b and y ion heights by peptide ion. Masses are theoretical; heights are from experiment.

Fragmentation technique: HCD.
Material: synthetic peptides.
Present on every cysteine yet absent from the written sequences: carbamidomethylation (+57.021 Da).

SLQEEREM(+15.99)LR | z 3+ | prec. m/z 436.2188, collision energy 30
mz[175.119] = 7 "y1"; mz[201.123] = 12 "b2"
mz[288.203] = 3 "y2"; mz[329.182] = 1 "b3"
mz[360.695] = 5 "y5++"; mz[425.216] = 13 "y6++"
mz[435.238] = 1 "y3"; mz[489.737] = 25 "y7++"
mz[553.767] = 100 "y8++"; mz[564.281] = 1 "y4"
mz[610.309] = 7 "y9++"

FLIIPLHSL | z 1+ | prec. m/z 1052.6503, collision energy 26
mz[261.160] = 5 "b2"; mz[356.193] = 14 "y3"
mz[374.244] = 11 "b3"; mz[566.330] = 100 "y5"
mz[679.414] = 8 "y6"; mz[834.524] = 19 "b7"
mz[921.556] = 15 "b8"

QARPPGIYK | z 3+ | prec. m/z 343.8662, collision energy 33
mz[147.113] = 100 "y1"; mz[289.171] = 3 "y5++"
mz[310.176] = 67 "y2"; mz[356.204] = 5 "b3"
mz[415.748] = 3 "y7++"; mz[423.260] = 5 "y3"
mz[442.243] = 3 "b8++"; mz[451.266] = 4 "y8++"
mz[480.282] = 24 "y4"; mz[577.334] = 19 "y5"
mz[607.331] = 5 "b6"; mz[883.478] = 3 "b8"

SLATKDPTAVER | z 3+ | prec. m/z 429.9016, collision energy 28
mz[175.119] = 8 "y1"; mz[201.123] = 41 "b2"
mz[237.637] = 1 "y4++"; mz[272.160] = 4 "b3"
mz[304.162] = 9 "y2"; mz[336.687] = 6 "y6++"
mz[357.195] = 1 "b7++"; mz[373.208] = 1 "b4"
mz[394.201] = 1 "y7++"; mz[403.230] = 16 "y3"
mz[407.719] = 1 "b8++"; mz[458.248] = 34 "y8++"
mz[474.267] = 33 "y4"; mz[501.303] = 1 "b5"
mz[508.772] = 22 "y9++"; mz[544.291] = 100 "y10++"
mz[557.293] = 1 "b11++"; mz[575.315] = 8 "y5"
mz[600.833] = 3 "y11++"; mz[616.330] = 6 "b6"
mz[672.367] = 93 "y6"; mz[713.383] = 2 "b7"
mz[787.394] = 45 "y7"; mz[814.430] = 1 "b8"
mz[885.468] = 1 "b9"; mz[915.489] = 7 "y8"
mz[1016.537] = 1 "y9"